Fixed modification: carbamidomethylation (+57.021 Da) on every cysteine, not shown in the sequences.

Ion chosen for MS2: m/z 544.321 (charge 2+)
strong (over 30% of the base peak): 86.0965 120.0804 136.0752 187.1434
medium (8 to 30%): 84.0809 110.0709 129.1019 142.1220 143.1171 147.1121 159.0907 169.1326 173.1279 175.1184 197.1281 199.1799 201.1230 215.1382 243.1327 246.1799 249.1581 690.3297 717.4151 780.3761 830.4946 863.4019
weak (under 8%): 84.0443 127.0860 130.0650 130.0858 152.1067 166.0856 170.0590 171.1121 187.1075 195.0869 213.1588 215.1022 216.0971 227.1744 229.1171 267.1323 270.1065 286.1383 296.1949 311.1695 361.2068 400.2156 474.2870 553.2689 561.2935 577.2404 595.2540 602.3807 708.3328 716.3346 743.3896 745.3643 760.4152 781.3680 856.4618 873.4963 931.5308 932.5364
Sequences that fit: {"LTLDK(+43.01)LDVK": "90%"}
Calculated monoisotopic mass: 1086.6285 Da
Bonds covered: 6 of 8
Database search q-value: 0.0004
Species: Homo sapiens
Annotated peaks: 84.0809 (immonium K-NH3); 86.0965 (immonium L/I); 129.1019 (y1-H2O); 130.0858 (y1-NH3); 147.1121 (y1); 187.1434 (a2); 197.1281 (b2-H2O); 215.1382 (b2); 246.1799 (y2); 361.2068 (y3); 400.2156 (int. LDK(+43.01)); 474.2870 (y4); 743.3896 (y6-NH3); 760.4152 (y6); 873.4963 (y7)

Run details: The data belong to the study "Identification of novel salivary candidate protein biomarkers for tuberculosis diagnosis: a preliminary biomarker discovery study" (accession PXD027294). Source organism: Homo sapiens. Conditions of this sample: material: saliva. Protease used: trypsin. Acquisition details: instrument Q Exactive, fragmentation HCD.